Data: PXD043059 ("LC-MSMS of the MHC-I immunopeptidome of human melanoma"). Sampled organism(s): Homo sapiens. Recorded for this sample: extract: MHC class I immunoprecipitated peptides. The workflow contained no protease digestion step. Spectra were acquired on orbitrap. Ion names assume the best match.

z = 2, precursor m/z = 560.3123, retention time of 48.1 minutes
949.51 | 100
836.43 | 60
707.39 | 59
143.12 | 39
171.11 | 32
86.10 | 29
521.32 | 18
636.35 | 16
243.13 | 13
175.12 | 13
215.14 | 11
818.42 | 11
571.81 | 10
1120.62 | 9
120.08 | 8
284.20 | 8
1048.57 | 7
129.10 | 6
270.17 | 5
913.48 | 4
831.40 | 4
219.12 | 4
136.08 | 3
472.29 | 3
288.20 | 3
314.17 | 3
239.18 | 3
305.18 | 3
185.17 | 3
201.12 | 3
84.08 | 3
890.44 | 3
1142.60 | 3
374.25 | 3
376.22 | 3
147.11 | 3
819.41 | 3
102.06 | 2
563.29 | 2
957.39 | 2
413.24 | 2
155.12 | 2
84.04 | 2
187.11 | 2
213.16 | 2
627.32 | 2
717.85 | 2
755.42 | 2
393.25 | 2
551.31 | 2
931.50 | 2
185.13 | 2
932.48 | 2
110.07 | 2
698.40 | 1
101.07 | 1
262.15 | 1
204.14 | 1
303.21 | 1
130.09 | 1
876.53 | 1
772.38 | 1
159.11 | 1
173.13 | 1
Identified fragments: 84.04 is imm. E-18, 84.08 is imm. K-17, 86.10 is imm. L/I, 102.06 is imm. E, 120.08 is imm. F, 143.12 is a2, 171.11 is b2, 175.12 is y1, 185.17 is internal VL-28, 213.16 is internal VL, 215.14 is internal LE-28, 243.13 is internal LE, 284.20 is b3, 303.21 is y2, 314.17 is internal LEA, 374.25 is y3, 413.24 is b4, 521.32 is y4, 551.31 is precursor-18^2, 636.35 is y5, 707.39 is y6, 818.42 is y7-18, 836.43 is y7, 931.50 is y8-18, 932.48 is y8-17, 949.51 is y8, 1048.57 is y9
Proposed sequence: AVLEADFAKR (secure, 99%)
Molecular formula: C50H82N14O15
Error: +1.5 ppm
Cleavages seen: 9 of 9
Source protein: Proteasome subunit beta type-7 (PSMB7, Q99436)
Residues: 23-32
Neutral mass: 1118.610 Da